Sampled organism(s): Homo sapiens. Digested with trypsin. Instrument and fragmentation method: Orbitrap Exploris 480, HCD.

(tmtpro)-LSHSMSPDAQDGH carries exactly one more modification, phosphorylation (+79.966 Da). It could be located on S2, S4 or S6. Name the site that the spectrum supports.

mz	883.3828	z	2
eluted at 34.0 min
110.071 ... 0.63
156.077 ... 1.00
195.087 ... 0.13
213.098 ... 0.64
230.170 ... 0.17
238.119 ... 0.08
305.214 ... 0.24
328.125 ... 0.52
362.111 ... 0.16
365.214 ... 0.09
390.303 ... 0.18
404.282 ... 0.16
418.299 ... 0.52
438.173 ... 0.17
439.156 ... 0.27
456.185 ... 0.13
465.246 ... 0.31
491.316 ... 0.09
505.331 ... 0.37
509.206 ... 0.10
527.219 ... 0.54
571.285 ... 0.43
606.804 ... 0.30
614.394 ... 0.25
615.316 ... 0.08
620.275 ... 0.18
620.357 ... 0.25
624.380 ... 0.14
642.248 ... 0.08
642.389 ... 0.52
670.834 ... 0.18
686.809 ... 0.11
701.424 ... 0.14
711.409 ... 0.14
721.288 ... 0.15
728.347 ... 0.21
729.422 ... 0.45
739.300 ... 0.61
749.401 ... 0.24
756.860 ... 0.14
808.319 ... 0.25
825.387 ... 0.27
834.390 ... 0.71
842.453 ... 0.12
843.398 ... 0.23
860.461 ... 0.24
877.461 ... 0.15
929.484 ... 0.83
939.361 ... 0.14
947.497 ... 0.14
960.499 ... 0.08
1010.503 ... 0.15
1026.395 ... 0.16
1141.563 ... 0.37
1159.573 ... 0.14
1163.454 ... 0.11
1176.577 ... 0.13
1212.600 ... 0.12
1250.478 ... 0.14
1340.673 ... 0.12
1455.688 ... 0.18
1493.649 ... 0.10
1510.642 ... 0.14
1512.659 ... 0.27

Modification site S6, peptide (tmtpro)-LSHSMS(ph)PDAQDGH. Agreement with b4+ at 729.422 and b5+ at 860.461 is found for S6 but not for S4. ion(s): b2+ at 505.331, b3+ at 642.389 and b4+ at 729.422 | fits: S6 | does not fit: S2.

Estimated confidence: 99%
Fragment assignments:
Imm-H 110.07
y1+ 156.08
y2-H2O+ 195.09
y2+ 213.10
whole tag 305.21
y3+ 328.13
a1+ 390.30
b1+ 418.30
y4-H2O+ 438.17
y4-NH3+ 439.16
y4+ 456.19
b6-H3PO4++ 465.25
b2+ 505.33
y5-H2O+ 509.21
y5+ 527.22
b8-H3PO4++ 571.29
b9-H3PO4++ 606.80
a3+ 614.39
b8++ 620.28
b3-H2O+ 624.38
y6+ 642.25
b3+ 642.39
b10-H3PO4++ 670.83
a4+ 701.42
b4-H2O+ 711.41
y7-H2O+ 721.29
b11-H3PO4++ 728.35
b4+ 729.42
y7+ 739.30
b12-H3PO4++ 756.86
y8-H3PO4+ 808.32
p-H3PO4++ 834.39
b5-H2O+ 842.45
b5+ 860.46
b6-H3PO4+ 929.48
y9-H3PO4+ 939.36
y10-H3PO4+ 1026.40
b8-H3PO4+ 1141.56
y11-H3PO4+ 1163.45
b9-H3PO4+ 1212.60
y12-H3PO4+ 1250.48
b11-H3PO4+ 1455.69